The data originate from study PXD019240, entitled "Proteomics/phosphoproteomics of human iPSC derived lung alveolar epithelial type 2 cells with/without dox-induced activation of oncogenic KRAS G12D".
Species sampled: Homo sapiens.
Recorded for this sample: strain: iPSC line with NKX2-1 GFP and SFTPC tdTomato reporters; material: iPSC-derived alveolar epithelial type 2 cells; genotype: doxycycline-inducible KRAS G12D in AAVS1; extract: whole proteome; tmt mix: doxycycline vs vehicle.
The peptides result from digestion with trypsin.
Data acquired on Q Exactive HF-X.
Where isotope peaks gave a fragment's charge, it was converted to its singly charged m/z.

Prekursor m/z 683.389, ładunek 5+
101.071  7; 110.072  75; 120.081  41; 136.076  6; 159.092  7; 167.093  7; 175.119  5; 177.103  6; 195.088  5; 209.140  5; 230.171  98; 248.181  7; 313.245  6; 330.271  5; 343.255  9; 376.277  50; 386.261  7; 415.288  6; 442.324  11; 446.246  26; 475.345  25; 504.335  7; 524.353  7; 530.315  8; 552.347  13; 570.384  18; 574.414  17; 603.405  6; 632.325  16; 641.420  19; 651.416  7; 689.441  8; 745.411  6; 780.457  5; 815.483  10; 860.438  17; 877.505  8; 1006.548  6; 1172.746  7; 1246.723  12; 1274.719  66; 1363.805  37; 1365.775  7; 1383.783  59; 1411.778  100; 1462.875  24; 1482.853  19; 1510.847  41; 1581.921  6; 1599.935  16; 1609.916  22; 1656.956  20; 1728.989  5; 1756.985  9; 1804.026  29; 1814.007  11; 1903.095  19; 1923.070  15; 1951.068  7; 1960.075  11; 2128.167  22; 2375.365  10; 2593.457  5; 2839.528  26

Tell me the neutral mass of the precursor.
3411.909 Da [(m/z − 1.00728) × 5].

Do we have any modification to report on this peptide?
Yes. Modification entry: a TMT 6/10/11-plex tag on the N-terminus, a TMT 6/10/11-plex tag on K7, a TMT 6/10/11-plex tag on K15 and a TMT 6/10/11-plex tag on K22.

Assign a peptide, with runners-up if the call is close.
(tmt)-TDWLDGK(tmt)HVVFGHVK(tmt)EGMDVVK(tmt) - near certain

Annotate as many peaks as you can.
1411.778 = b8, 230.171 = whole tag, 110.072 = imm. H, 1274.719 = b7, 1383.783 = a8, 376.277 = y1, 1510.847 = b9, 120.081 = imm. F, 1363.805 = y8, 1804.026 = y12, 2839.528 = b19, 446.246 = b2, 475.345 = y2, 1462.875 = y9, 1609.916 = b10, 1656.956 = y11, 1482.853 = a9, 1903.095 = y13, 860.438 = b5, 574.414 = y3, 632.325 = b3, 1599.935 = y10, 1923.070 = a13, 552.347 = int. GK(tmt)H, 1246.723 = a7, 1814.007 = b12, 1756.985 = b11, 530.315 = int. DGK(tmt), 689.441 = y4, 877.505 = y6, 651.416 = int. GK(tmt)HV, 1951.068 = b13, 167.093 = int. GH-CO, 159.092 = imm. W, 1006.548 = y7, 1581.921 = y10-H2O, 415.288 = int. GK(tmt), 745.411 = b4, 195.088 = int. GH, 1728.989 = a11, 2593.457 = b17

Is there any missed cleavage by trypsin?
The number of missed sites is 2: after K7 and K15.

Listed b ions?
b2, b3, b4, b5, b7, b8, b9, b10, b11, b12, b13, b17 and b19.

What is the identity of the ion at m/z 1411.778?
The peak at m/z 1411.778 is the ion b8, which here means the first 8 residues (TDWLDGKH), charge 1+.

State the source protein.
Peptidyl-prolyl cis-trans isomerase F, mitochondrial (PPIF, P30405), residues 161 to 182.